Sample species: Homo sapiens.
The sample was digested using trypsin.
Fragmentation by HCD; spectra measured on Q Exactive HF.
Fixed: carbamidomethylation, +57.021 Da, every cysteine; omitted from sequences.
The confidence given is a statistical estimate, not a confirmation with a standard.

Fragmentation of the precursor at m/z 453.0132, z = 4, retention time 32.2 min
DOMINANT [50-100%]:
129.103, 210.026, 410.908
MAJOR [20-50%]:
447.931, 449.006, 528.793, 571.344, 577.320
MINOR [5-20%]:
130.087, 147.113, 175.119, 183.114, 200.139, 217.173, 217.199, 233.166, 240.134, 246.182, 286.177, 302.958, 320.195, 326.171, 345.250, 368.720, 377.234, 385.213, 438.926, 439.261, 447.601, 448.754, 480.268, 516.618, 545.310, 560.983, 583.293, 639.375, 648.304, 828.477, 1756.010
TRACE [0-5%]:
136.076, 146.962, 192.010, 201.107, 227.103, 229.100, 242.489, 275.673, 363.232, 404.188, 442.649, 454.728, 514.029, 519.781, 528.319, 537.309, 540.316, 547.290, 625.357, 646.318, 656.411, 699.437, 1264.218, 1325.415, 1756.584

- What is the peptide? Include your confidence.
  KAKKEAPPMEKPEVVK
Probability: 99%
Next best: none

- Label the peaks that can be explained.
  y1-H2O at 129.103 | y1-NH3 at 130.087 | y1 at 147.113 | b2-NH3 at 183.114 | b2 at 200.139 | y2 at 246.182 | y5^2 at 286.177 | b6-NH3^2 at 320.195 | int. PEV at 326.171 | y3 at 345.250 | b7-NH3^2 at 368.720 | b7^2 at 377.234 | y10^3 at 385.213 | precursor-NH3^4 at 448.754 | precursor-NH3^4 iso1 at 449.006 | y8^2 at 480.268 | y9-H2O^2 at 519.781 | y9^2 at 528.793 | y14^3 at 537.309 | b10-NH3^2 at 547.290 | y15^3 at 560.983 | y5 at 571.344 | y10^2 at 577.320 | int. PPMEK at 583.293 | b6-NH3 at 639.375 | b6 at 656.411 | y6 at 699.437 | y7 at 828.477

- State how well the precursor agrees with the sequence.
  The m/z should be 453.0130 in theory, so the error is +0.4 ppm.

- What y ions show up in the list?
  y1, y2, y3, y5, y6, y7, y8, y9, y10, y14 and y15.

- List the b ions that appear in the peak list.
  b2, b6 and b7.

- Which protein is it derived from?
  Small ribosomal subunit protein uS19 (RPS15, P62841), residues 62 to 77.